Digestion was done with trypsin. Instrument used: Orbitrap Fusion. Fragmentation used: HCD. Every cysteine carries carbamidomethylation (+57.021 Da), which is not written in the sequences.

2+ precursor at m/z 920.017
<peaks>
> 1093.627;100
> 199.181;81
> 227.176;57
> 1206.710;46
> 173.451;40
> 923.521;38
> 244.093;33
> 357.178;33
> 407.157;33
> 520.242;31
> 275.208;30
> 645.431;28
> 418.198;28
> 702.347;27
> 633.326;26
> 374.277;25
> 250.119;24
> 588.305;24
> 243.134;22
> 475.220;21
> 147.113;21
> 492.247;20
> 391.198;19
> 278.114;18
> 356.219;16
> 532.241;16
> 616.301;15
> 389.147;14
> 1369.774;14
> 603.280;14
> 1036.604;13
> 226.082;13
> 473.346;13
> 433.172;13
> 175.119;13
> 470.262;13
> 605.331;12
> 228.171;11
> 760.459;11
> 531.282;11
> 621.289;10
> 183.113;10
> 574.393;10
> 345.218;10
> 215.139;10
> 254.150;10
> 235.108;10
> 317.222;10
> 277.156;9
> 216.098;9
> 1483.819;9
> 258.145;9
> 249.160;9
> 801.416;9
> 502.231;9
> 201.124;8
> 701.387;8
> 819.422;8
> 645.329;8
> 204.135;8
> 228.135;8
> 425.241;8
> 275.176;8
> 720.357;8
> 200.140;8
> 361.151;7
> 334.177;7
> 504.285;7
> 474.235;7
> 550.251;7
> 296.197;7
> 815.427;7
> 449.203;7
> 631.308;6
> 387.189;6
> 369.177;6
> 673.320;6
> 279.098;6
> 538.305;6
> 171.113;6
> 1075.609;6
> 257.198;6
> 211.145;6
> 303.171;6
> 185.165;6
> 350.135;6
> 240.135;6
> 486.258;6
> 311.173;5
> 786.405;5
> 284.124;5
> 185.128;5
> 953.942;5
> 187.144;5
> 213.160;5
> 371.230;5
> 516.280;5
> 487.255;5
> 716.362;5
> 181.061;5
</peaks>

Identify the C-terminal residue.
Lysine, K.

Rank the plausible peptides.
ILENYIGIYDATVVKK
Certainty: high

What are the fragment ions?
ion	m/z
y1 +K	147.113
y2 +K	275.208
y3 +V	374.277
y4 +V	473.346
y5 +T	574.393
y6 +A	645.431
y7 +D	760.459
y8 +Y	923.521
y9 +I	1036.604
y10 +G	1093.627
y11 +I	1206.710
y12 +Y	1369.774
y13 +N	1483.819
b2 +IL	227.176
b3 +E	356.219
b4 +N	470.262
b5 +Y	633.326
y2-H2O	257.198
y10-H2O	1075.609
b5-NH3	616.301
b7-NH3	786.405
a2	199.181
a5	605.331
int YIG	334.177
int YDA	350.135
int LEN	357.178
int ATVV	371.230
int DATV	387.189
int ENY-H2O	389.147
int NYI	391.198
int ENY	407.157
int GIYD	449.203
int LENY	520.242